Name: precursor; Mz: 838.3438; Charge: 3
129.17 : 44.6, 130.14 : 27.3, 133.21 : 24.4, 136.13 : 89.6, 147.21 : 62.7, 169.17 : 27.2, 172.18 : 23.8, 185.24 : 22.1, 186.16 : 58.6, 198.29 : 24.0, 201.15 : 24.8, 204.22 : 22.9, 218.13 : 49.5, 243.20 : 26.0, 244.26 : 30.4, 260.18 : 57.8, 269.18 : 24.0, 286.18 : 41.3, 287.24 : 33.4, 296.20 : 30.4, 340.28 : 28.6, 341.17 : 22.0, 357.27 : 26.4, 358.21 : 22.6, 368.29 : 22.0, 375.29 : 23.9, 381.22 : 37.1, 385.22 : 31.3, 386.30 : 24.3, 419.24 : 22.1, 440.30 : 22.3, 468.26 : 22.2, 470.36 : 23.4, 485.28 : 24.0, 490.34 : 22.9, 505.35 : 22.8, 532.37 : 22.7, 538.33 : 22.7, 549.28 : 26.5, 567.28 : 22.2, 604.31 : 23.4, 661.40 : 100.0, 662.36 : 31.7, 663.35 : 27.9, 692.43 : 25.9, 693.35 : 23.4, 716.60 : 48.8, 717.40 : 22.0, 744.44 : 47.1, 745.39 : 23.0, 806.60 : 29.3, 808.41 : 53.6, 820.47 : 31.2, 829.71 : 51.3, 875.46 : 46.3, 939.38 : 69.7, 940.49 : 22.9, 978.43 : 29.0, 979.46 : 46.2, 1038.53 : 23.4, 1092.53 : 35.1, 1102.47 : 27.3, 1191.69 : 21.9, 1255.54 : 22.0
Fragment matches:
  147.21 y1 +K
  260.18 y2 +L
  375.29 y3 +D
  490.34 y4 +D
  604.31 y5 +N
  661.40 y6 +G
  808.41 y7 +M[Oxidation]
  939.38 y8 +M
  470.36 y8++
  1102.47 y9 +Y
  186.16 b2 +GQ
  243.20 b3 +G
  129.17 y1-H2O
  357.27 y3-H2O
  169.17 b2-NH3
  385.22 b4-H2O
  549.28 b5-NH3
  532.37 b12-H2O++
  136.13 imm. Y
  662.36 y6 isotope
  940.49 y8 isotope
Candidates, best first:
1) GQGC[Carbamidomethyl]YATGAGTGIGC[Carbamidomethyl]YMM[Oxidation]GNDDLK, very likely, 95%
Modifications: carbamidomethylation on C4, carbamidomethylation on C15 and oxidation on M18
Elemental formula: C101H157N29O38S4
Precursor error: -1.3 ppm
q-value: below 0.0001
Neutral mass: 2512.010 Da
Stretches of unproven order: G1-Q2, C4-C15

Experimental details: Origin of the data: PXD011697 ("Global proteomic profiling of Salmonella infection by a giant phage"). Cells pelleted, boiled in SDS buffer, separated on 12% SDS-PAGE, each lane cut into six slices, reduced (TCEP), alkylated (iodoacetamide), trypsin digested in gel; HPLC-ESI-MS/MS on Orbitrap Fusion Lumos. Sample conditions: organism: Salmonella enterica serovar Typhimurium; material: cells; medium: M9CA medium with glucose. The sample was digested using trypsin. Measurements were performed with Orbitrap Fusion Lumos as the instrument. Low-resolution MS/MS; allow 0.5 m/z on fragment masses.